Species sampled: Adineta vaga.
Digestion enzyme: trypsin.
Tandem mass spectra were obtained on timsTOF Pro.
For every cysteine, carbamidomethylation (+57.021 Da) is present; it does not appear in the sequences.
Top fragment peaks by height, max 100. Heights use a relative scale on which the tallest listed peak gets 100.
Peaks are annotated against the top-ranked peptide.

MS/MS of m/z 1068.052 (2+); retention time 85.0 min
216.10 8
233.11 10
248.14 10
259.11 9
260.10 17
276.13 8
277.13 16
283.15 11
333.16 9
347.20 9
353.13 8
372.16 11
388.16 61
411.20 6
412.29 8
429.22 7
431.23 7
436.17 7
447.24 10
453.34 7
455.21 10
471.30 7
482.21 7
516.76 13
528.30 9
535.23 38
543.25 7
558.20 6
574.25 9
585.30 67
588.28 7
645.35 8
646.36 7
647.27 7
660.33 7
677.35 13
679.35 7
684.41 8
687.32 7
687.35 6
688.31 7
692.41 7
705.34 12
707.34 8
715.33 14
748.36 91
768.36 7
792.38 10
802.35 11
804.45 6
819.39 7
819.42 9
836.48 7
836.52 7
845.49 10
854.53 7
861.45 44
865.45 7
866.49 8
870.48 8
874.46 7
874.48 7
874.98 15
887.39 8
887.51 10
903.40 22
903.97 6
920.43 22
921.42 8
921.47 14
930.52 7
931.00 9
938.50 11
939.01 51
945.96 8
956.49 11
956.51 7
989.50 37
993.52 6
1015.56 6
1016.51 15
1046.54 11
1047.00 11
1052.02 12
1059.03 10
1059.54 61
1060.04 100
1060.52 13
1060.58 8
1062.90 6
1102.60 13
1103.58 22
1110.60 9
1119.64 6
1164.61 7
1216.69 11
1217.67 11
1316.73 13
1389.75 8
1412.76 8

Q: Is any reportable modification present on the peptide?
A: None to report.

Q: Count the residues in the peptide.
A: Residues: 18.

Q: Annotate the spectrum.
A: {"y3+": 347.20, "y5+": 585.30, "y6+": 748.36, "y7+": 861.45, "y8+": 989.50, "y9+": 1102.60, "y11+": 1316.73, "y15++": 874.48, "y16++": 938.50, "b2+": 260.10, "b3+": 388.16, "b4+": 535.23, "b6+": 705.34, "b7+": 819.39, "b8+": 920.43, "y12-H2O+": 1412.76, "b5-H2O+": 574.25, "b6-H2O+": 687.32, "b6-NH3+": 688.31, "b7-NH3+": 802.35, "b8-NH3+": 903.40, "b9-NH3+": 1016.51, "b16-H2O++": 921.47, "a6+": 677.35, "parent-H2O++": 1059.03, "parent-NH3++": 1059.54, "int(QF-CO)": 248.14, "int(QF)": 276.13, "parent-NH3++ isotope": 1060.04}

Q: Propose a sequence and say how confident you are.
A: CVQFGLNTLLQIYHTAEK (confidence 99%)

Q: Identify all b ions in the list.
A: b2, b3, b4, b6, b7 and b8.

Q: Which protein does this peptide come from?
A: Histone-lysine N-methyltransferase eggless (EDS130_LOCUS10167, A0A813P8I1, Adineta ricciae), residues 462 to 479 (shared; other genes: 1).

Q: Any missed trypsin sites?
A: None were missed.

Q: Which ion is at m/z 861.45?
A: The ion y7+ accounts for m/z 861.45: the last 7 residues (IYHTAEK), charge 1+.